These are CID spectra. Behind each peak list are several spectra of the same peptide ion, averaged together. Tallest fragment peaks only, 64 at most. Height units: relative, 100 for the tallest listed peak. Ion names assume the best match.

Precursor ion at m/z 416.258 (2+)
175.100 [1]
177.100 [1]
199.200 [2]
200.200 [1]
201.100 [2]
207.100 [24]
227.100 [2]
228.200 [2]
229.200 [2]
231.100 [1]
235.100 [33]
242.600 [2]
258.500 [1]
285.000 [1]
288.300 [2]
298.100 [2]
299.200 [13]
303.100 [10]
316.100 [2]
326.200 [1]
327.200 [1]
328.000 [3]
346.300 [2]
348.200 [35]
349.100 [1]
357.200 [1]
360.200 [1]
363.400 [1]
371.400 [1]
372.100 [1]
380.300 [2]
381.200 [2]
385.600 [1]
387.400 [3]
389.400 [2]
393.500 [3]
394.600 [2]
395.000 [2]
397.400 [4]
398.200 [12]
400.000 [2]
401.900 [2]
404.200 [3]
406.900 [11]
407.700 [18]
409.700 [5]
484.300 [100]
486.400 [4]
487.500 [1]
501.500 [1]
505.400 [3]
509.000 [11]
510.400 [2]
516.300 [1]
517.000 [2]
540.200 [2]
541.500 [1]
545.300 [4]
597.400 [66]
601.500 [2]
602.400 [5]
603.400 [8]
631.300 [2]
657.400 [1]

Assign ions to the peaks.
484.300: y4; 597.400: y5; 299.200: y5 2+; 235.100: b2; 348.200: b3; 657.400: b6

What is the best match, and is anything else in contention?
1. SFLPVLR (prob. 85%)
2. none of these (prob. 15%)